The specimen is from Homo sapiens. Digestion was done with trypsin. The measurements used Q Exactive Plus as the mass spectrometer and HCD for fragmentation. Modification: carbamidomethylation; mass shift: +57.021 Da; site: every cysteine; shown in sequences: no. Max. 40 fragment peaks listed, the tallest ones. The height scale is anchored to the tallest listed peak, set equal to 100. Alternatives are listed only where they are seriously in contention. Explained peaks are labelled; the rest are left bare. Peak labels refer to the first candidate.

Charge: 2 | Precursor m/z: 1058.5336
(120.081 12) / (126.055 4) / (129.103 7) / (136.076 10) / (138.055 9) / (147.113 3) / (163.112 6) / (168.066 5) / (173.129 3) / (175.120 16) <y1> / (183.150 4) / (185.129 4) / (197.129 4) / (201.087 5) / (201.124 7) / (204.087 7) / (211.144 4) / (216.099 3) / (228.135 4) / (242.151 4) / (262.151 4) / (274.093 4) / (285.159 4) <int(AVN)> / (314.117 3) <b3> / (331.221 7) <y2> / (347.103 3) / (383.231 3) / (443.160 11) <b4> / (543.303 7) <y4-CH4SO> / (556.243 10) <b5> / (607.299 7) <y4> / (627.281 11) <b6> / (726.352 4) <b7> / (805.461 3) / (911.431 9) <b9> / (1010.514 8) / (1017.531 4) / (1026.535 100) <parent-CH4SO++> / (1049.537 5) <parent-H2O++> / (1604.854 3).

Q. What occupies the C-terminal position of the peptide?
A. R (arginine).

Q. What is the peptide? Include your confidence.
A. (-17.03)-QMAEIAVNAVLTVADM(+15.99)ERR
ID confidence: 99%

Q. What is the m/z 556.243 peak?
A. m/z 556.243 is assigned as b5, that is, the first 5 residues (QMAEI), charge 1+.